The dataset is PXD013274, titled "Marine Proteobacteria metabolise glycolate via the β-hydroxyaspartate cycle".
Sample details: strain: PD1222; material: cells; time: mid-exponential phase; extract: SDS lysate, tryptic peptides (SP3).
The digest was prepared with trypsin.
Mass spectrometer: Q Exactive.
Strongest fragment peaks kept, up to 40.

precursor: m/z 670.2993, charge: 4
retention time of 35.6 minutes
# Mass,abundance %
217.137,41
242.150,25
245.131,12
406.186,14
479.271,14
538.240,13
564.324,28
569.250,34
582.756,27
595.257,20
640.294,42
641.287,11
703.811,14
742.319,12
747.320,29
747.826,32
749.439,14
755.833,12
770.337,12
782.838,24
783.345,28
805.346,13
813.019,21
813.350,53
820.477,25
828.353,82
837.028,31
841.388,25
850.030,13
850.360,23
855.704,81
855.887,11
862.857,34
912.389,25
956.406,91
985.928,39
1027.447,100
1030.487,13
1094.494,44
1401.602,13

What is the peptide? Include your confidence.
IGAGSQGHFVC[Carbamidomethyl]ASAGNHAQGMAYAC[Carbamidomethyl]R, 0.99

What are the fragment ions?
406.186 (y3), 569.250 (y4), 640.294 (y5), 828.353 (y7), 956.406 (y8), 1027.447 (y9), 582.756 (y10^2+), 703.811 (y13^2+), 747.320 (y14^2+), 782.838 (y15^2+), 862.857 (y16^2+), 912.389 (y17^2+), 985.928 (y18^2+), 813.019 (y23^3+), 855.704 (y25^3+), 242.150 (b3), 747.826 (y14^2+ iso1), 783.345 (y15^2+ iso1), 813.350 (y23^3+ iso1)

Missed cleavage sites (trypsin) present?
The peptide contains none.

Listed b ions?
b3.